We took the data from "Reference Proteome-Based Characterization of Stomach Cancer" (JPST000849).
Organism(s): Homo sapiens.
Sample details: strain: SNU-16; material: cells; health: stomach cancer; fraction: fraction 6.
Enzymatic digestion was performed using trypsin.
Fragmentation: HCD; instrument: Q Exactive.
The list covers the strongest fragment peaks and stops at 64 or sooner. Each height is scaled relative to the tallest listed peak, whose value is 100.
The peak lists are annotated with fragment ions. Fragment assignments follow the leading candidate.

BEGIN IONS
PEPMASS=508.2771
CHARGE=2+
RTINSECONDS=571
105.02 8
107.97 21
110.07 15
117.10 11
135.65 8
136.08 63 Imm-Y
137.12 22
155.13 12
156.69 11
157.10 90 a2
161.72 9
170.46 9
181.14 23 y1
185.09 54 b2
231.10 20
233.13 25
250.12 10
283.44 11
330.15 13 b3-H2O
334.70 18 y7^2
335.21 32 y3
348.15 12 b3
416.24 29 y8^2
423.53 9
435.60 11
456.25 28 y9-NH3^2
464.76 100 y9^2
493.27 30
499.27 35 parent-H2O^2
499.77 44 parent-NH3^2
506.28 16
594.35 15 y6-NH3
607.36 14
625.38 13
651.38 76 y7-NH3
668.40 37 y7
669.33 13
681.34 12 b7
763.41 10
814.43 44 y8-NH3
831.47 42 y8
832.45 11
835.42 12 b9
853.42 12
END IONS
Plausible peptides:
- SPYGGGR[Label:13C(6)]PGR[Label:13C(6)] [0.95]
Modified residues: a heavy SILAC label on R7 and a heavy SILAC label on R10
Formula: C30[13C]12H66N16O13
Species: Homo sapiens